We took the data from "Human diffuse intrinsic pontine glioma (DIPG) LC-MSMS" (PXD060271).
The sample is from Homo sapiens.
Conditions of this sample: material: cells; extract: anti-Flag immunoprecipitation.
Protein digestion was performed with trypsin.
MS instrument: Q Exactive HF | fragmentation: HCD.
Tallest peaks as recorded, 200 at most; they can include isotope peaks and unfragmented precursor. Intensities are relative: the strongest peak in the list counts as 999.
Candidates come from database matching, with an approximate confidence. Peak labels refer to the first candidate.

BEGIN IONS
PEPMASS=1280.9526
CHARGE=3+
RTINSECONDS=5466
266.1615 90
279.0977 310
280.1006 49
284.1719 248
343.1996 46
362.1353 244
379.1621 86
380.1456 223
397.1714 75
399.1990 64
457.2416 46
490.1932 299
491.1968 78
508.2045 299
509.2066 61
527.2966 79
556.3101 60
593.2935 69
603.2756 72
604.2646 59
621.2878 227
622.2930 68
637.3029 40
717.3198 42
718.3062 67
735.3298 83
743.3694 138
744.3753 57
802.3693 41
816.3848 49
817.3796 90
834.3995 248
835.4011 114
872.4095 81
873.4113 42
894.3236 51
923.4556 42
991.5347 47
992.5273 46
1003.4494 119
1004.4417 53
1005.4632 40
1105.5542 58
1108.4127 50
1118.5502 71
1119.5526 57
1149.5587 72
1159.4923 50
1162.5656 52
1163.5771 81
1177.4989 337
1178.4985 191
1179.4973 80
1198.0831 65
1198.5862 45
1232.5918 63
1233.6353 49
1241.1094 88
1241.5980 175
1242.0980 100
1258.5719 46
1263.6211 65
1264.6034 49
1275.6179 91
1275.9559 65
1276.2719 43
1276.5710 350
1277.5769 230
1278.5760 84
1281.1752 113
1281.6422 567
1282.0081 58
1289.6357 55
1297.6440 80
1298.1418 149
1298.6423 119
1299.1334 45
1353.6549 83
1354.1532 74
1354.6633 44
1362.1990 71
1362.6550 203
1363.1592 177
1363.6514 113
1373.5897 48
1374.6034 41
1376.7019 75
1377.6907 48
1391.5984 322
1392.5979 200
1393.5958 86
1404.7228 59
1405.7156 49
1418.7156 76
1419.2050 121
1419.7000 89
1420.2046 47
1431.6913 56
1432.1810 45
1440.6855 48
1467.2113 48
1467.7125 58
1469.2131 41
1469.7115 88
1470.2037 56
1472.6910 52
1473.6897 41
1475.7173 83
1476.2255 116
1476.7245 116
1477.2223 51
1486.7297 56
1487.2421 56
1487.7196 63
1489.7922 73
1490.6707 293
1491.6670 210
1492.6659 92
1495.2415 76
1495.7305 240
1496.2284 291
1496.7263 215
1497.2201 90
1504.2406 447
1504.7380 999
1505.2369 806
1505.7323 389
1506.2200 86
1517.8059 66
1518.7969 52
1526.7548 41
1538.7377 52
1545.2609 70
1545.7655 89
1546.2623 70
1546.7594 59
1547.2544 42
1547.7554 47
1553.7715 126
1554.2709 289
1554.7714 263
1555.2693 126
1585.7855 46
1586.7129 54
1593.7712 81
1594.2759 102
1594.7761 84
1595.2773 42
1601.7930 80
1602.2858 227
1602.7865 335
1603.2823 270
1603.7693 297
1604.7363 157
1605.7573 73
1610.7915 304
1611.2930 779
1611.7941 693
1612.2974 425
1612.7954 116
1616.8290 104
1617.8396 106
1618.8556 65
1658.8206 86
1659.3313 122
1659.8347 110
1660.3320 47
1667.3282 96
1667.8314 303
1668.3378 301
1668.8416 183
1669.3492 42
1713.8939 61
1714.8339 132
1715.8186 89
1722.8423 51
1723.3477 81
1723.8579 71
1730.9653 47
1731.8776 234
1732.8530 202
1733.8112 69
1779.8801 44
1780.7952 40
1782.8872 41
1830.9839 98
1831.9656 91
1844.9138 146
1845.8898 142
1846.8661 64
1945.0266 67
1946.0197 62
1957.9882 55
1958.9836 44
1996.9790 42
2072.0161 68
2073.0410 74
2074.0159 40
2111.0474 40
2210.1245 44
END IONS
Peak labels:
266.1615  y2-H2O
279.0977  b2
280.1006  b2 iso1
284.1719  y2
343.1996  internal TQI
362.1353  b3-H2O
380.1456  b3
399.1990  y3
457.2416  internal TQIN
490.1932  b4-H2O
491.1968  b4-H2O iso1
508.2045  b4
509.2066  b4 iso1
527.2966  y4
593.2935  a5
603.2756  b5-H2O
604.2646  b5-NH3
621.2878  b5
622.2930  b5 iso1
717.3198  b6-H2O
718.3062  b6-NH3
735.3298  b6
743.3694  y6
744.3753  y6 iso1
802.3693  y13 2+
816.3848  b7-H2O
817.3796  b7-NH3
834.3995  b7
835.4011  b7 iso1
872.4095  y7
873.4113  y7 iso1
1003.4494  y8
1005.4632  b9
1118.5502  b10
1119.5526  b10 iso1
1159.4923  y9-H2O
1177.4989  y9
1178.4985  y9 iso1
1179.4973  y9 iso2
1232.5918  y21-NH3 2+
1241.1094  y21 2+
1258.5719  y10-H2O
1276.5710  y10
1277.5769  y10 iso1
1278.5760  y10 iso2
1297.6440  y22 2+
1298.1418  y22 2+ iso1
1298.6423  y22 2+ iso2
1299.1334  y22 2+ iso3
1353.6549  y23-NH3 2+
1354.1532  y23-NH3 2+ iso1
1354.6633  y23-NH3 2+ iso2
1373.5897  y11-H2O
1374.6034  y11-H2O iso1
1391.5984  y11
1392.5979  y11 iso1
1393.5958  y11 iso2
1418.7156  y24 2+
1419.2050  y24 2+ iso1
1419.7000  y24 2+ iso2
1420.2046  y24 2+ iso3
1467.2113  y25-NH3 2+
1467.7125  y25-NH3 2+ iso1
1475.7173  y25 2+
1476.2255  y25 2+ iso1
1476.7245  y25 2+ iso2
1477.2223  y25 2+ iso3
1490.6707  y12
1491.6670  y12 iso1
1492.6659  y12 iso2
1495.2415  y26-H2O 2+
1495.7305  y26-NH3 2+
1496.2284  y26-NH3 2+ iso1
1496.7263  y26-NH3 2+ iso2
1497.2201  y26-NH3 2+ iso3
1504.2406  y26 2+
1504.7380  y26 2+ iso1
1505.2369  y26 2+ iso2
1505.7323  y26 2+ iso3
1545.2609  y27-NH3 2+
1545.7655  y27-NH3 2+ iso1
1546.2623  y27-NH3 2+ iso2
1546.7594  y27-NH3 2+ iso3
1553.7715  y27 2+
1554.2709  y27 2+ iso1
1554.7714  y27 2+ iso2
1555.2693  y27 2+ iso3
1586.7129  y13-NH3
1601.7930  y28-H2O 2+
1602.2858  y28-NH3 2+
1602.7865  y28-NH3 2+ iso1
1603.2823  y28-NH3 2+ iso2
1610.7915  y28 2+
1611.2930  y28 2+ iso1
1611.7941  y28 2+ iso2
1612.2974  y28 2+ iso3
1658.8206  y29-NH3 2+
1659.3313  y29-NH3 2+ iso1
1659.8347  y29-NH3 2+ iso2
1660.3320  y29-NH3 2+ iso3
1667.3282  y29 2+
1667.8314  y29 2+ iso1
1668.3378  y29 2+ iso2
1668.8416  y29 2+ iso3
1722.8423  y30-NH3 2+
1723.3477  y30-NH3 2+ iso1
1723.8579  y30-NH3 2+ iso2
1844.9138  y15
1957.9882  y16
1958.9836  y16 iso1
1996.9790  b18
2072.0161  y17
Peptide: DYTQINVGNLELSANHNILQIVDVC(pam)MESEKDHK
ID confidence: probable, 90%
PTMs: propionamide on C25
Molecular formula: C163H262N46O57S2
Calculated mass: 3839.8458 Da
Precursor error: -2.6 ppm
Protein: Probable ATP-dependent RNA helicase DDX17 (DDX17, Q92841)
Protein positions: 373-405
Protein's organism: Homo sapiens
Neutral mass: 3839.836 Da
Order taken from the database: D1-Y2, S13-H16, L19-Q20, S28-E29, H32-K33